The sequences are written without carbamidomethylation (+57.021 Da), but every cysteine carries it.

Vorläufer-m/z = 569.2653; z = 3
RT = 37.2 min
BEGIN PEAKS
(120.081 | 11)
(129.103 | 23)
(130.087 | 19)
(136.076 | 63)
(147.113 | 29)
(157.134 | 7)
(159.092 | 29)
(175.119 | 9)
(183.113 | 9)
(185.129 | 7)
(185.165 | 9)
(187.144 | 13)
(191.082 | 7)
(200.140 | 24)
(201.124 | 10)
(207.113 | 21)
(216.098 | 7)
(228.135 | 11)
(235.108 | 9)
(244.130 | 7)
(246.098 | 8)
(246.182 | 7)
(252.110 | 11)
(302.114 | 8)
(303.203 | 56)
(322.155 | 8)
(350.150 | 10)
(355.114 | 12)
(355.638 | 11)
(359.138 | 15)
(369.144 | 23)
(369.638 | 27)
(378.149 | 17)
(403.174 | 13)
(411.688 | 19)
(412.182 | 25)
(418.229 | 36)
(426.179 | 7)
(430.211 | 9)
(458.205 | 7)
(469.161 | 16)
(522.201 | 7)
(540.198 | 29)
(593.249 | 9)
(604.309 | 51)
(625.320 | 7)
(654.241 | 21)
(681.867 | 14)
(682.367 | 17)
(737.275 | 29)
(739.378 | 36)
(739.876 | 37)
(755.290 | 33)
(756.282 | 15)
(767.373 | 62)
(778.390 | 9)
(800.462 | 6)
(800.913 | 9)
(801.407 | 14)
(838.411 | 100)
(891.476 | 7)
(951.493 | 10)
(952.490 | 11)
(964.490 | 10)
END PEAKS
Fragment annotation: 147.113: y1 +K, 246.182: y2 +V, 303.203: y3 +G, 418.229: y4 +N(deam), 604.309: y5 +W, 767.373: y6 +Y, 838.411: y7 +A, 951.493: y8 +L, 469.161: b4, 540.198: b5 +A, 654.241: b6 +N, 755.290: b7 +T, 378.149: b7++, 129.103: y1-H2O, 130.087: y1-NH3, 737.275: b7-H2O, 369.144: b7-H2O++, 369.638: b7-NH3++, 426.179: b8-NH3++, 157.134: int(LA-CO), 185.129: int(LA), 207.113: int(AY-CO), 216.098: int(NT), 235.108: int(AY), 252.110: int(HN), 302.114: int(WN(deam)), 322.155: int(YW-CO), 350.150: int(YW), 359.138: int(WN(deam)G), 458.205: int(WN(deam)GV), 522.201: int(YWN(deam)G), 136.076: immonium Y, 159.092: immonium W, 952.490: y8 13C
Peptide candidates: {"GCHNANTLAYWN(deam)GVK": "99%"}
Chemical formula: C74H108N22O23S
Calculated mass: 1704.7678 Da
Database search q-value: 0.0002
Observed mass: 1704.774 Da
Order not shown by the fragments: G1-N4

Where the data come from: The protease used was trypsin. The method of fragmentation was HCD.